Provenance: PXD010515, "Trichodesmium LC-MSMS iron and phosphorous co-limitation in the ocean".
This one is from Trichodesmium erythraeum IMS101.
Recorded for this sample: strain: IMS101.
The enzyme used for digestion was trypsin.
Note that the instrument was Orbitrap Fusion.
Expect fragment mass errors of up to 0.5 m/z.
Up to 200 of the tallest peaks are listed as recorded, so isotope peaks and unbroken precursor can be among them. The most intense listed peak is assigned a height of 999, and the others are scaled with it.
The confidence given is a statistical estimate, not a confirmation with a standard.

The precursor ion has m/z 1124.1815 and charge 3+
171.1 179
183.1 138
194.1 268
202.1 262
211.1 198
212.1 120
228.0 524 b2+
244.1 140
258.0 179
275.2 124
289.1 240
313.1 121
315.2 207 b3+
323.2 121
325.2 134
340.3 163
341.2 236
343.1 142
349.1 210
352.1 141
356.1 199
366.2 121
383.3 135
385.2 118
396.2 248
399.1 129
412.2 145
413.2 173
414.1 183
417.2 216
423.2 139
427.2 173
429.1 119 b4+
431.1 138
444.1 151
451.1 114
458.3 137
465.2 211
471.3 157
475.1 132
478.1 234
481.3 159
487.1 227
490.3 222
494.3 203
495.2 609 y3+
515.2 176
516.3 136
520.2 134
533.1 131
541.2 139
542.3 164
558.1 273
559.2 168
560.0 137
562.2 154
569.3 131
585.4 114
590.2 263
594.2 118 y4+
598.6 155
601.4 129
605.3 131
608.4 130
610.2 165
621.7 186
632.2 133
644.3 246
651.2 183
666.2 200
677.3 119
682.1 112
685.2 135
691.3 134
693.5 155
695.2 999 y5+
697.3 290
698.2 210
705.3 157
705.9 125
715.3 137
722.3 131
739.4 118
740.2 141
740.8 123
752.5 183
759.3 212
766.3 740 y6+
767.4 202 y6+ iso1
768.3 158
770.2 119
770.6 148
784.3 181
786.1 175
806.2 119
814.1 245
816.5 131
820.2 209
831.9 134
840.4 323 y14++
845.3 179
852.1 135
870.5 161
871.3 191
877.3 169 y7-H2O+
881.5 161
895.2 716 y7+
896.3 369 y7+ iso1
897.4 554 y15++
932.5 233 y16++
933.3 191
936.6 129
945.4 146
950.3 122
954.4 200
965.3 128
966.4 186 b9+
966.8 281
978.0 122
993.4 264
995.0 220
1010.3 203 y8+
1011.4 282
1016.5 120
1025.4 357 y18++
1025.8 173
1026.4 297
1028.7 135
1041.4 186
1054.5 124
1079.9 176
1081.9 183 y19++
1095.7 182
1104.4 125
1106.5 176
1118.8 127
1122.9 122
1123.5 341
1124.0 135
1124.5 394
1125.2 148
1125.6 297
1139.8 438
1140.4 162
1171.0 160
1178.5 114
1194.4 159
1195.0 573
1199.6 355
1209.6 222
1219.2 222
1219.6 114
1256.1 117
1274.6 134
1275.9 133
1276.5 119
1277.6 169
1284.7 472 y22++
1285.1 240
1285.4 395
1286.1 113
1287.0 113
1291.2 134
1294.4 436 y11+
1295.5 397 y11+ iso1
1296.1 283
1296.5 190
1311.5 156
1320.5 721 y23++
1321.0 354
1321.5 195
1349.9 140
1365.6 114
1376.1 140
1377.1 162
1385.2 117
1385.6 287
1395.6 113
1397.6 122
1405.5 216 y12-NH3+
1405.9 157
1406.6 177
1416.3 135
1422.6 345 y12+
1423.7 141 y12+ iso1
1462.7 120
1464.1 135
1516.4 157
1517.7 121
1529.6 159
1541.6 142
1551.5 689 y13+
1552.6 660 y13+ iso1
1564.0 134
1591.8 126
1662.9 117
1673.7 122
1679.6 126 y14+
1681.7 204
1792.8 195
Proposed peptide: LNSNSSEAYQNLGEALKEQGNLDEATVC[+57.0215]C[+57.0215]R (very strong, 99%)
Modifications: carbamidomethylation on C28 and carbamidomethylation on C29 | Calculated monoisotopic mass: 3369.5201 Da | Precursor mass error: +0.7 ppm | Intensity explained: 27% | Cleavages seen: 20 of 29 | Source protein: Glycosyl transferase, family 2 (Tery_2707, Q111C8) | Protein positions: 178-207 | Precursor neutral mass: 3369.523 Da